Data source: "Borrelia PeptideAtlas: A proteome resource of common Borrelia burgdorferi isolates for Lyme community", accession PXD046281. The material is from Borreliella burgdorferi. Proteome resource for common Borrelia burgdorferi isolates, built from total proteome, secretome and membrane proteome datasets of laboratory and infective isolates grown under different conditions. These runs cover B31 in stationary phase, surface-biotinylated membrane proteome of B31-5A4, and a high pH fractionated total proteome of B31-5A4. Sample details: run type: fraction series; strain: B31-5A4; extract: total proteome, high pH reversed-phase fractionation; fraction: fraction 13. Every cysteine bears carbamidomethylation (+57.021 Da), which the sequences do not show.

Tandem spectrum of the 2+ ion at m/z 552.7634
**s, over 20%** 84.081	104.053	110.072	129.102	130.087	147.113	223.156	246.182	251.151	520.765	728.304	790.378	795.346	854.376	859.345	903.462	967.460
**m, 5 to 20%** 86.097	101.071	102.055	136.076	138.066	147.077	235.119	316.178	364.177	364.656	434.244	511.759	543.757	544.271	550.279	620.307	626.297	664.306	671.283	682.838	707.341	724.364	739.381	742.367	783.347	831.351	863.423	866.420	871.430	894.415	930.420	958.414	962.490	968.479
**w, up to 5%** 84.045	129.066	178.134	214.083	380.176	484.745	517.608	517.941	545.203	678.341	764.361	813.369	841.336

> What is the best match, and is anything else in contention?
HLM(ox)SGEGMVK
Confidence: firm, 99%

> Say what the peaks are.
147.11 (y1), 246.18 (y2), 434.24 (y4), 620.31 (y6), 707.34 (y7), 854.38 (y8), 967.46 (y9), 251.15 (b2), 671.28 (b6), 728.30 (b7), 364.66 (b7²⁺), 859.35 (b8), 958.41 (b9), 129.10 (y1-H2O), 130.09 (y1-NH3), 790.38 (y8-CH4SO), 903.46 (y9-CH4SO), 380.18 (b3-H2O), 664.31 (b7-CH4SO), 795.35 (b8-CH4SO), 841.34 (b8-H2O), 894.42 (b9-CH4SO), 223.16 (a2), 831.35 (a8), 930.42 (a9), 520.77 (precursor-CH4SO²⁺), 543.76 (precursor-H2O²⁺), 84.05 (immonium E-H2O), 84.08 (immonium K-NH3), 86.10 (immonium L/I), 102.06 (immonium E), 104.05 (immonium M), 110.07 (immonium H), 968.48 (y9+i)

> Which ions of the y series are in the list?
y1, y2, y4, y6, y7, y8 and y9.

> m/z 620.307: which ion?
m/z 620.307 is assigned as y6, that is, the last 6 residues (GEGMVK), charge 1+.

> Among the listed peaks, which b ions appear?
b2, b6, b7, b8 and b9.